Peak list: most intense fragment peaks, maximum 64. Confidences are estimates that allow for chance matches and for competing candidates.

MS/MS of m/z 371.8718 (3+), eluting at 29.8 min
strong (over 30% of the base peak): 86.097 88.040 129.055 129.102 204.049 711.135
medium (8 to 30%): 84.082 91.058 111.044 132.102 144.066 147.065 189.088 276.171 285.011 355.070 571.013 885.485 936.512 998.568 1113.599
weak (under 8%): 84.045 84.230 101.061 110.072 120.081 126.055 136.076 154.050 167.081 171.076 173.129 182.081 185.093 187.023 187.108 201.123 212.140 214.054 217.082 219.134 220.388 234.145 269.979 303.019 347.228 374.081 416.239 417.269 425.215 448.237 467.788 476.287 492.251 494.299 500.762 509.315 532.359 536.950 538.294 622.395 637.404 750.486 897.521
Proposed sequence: DTM(ox)KKFKSL, probability 99%
Calculated mass: 1112.5900 Da | Precursor mass error: +3.2 ppm | Share of listed intensity explained: 40% | Bond coverage: 8 of 8 | Precursor neutral mass: 1112.594 Da | Residues the ladder does not order: none
Interpreted peaks: imm. K-NH3 at 84.082; imm. L/I at 86.097; a1 at 88.040; imm. F at 120.081; y1 at 132.102; a2 at 189.088; y2-H2O at 201.123; b2 at 217.082; y2 at 219.134; y3 at 347.228; b7^2+ at 448.237; y4-H2O at 476.287; y4 at 494.299; int. KKFK at 532.359; y5 at 622.395; y6 at 750.486; y7 at 897.521; y8 at 998.568; parent at 1113.599

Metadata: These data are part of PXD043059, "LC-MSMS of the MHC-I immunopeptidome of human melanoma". Taxonomy: Homo sapiens. Conditions of this sample: extract: MHC class I immunoprecipitated peptides. The peptides were measured without protease digestion. Acquisition instrument: orbitrap.